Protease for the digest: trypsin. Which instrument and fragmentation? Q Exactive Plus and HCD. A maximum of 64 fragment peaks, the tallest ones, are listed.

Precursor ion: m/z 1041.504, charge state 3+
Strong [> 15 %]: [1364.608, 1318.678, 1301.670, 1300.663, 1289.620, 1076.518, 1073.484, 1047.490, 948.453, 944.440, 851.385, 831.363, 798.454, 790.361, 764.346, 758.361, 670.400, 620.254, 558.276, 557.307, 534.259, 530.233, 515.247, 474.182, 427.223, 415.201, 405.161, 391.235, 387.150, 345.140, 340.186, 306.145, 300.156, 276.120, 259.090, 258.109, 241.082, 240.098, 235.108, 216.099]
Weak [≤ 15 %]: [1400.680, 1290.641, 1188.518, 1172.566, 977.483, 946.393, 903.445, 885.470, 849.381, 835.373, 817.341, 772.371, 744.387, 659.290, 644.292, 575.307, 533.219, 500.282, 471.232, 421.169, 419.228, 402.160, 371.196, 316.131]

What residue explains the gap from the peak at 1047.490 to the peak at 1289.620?
The gap amounts to 242.130; the matching residue is lysine (K) with a diglycine remnant of ubiquitin at residue mass 242.138.

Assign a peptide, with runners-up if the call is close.
1. YAAIDPSMVSAEELEVQK[+114.0429]GSLGISQEEQ | very high

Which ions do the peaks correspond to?
- 216.10: int. SQ
- 235.11: b2
- 258.11: y2-H2O
- 259.09: y2-NH3
- 276.12: y2
- 300.16: int. AID
- 306.15: b3
- 316.13: int. PSM
- 345.14: int. SQE
- 371.20: int. AAID
- 387.15: y3-H2O
- 391.24: a4
- 405.16: y3
- 415.20: int. PSMV
- 419.23: b4
- 474.18: int. SQEE
- 500.28: int. K[+114.0429]GSL
- 533.22: y4
- 534.26: b5
- 620.25: y5
- 790.36: y7
- 831.36: b8-H2O
- 849.38: b8
- 903.45: y8
- 948.45: b9
- 1047.49: y10
- 1289.62: y11
- 1364.61: b13
- 1400.68: y12-NH3